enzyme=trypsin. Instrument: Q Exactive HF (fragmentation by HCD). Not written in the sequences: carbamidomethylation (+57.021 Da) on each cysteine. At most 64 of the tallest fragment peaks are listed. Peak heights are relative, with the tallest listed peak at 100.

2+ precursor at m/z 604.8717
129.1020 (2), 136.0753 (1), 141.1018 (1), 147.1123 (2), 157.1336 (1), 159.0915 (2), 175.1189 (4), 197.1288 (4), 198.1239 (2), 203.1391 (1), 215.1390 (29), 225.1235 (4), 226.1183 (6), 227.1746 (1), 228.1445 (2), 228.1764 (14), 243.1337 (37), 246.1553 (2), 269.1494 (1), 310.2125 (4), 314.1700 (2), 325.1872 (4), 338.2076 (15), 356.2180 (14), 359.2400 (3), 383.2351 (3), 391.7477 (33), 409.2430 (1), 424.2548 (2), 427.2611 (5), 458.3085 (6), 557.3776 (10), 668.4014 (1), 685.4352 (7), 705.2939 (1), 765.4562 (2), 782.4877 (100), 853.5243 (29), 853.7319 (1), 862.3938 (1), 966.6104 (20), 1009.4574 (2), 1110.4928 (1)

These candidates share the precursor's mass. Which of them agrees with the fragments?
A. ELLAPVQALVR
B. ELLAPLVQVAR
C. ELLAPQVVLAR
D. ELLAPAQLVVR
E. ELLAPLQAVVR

It's C: ELLAPQVVLAR. Matched b and y ions stand at 10 for A, 10 for B, 12 for C, 9 for D and 10 for E.

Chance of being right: 0.99
Peak labels: [(175.1189, "y1+"), (198.1239, "PQ-CO internal"), (215.1390, "a2+"), (225.1235, "b2-H2O+"), (226.1183, "PQ internal"), (227.1746, "LL internal"), (228.1445, "y2-H2O+"), (243.1337, "b2+"), (246.1553, "y2+"), (325.1872, "PQV internal"), (338.2076, "b3-H2O+"), (356.2180, "b3+"), (359.2400, "y3+"), (383.2351, "y7-NH3++"), (391.7477, "y7++"), (409.2430, "b4-H2O+"), (424.2548, "PQVV internal"), (458.3085, "y4+"), (557.3776, "y5+"), (685.4352, "y6+"), (765.4562, "y7-NH3+"), (782.4877, "y7+"), (853.5243, "y8+"), (966.6104, "y9+")]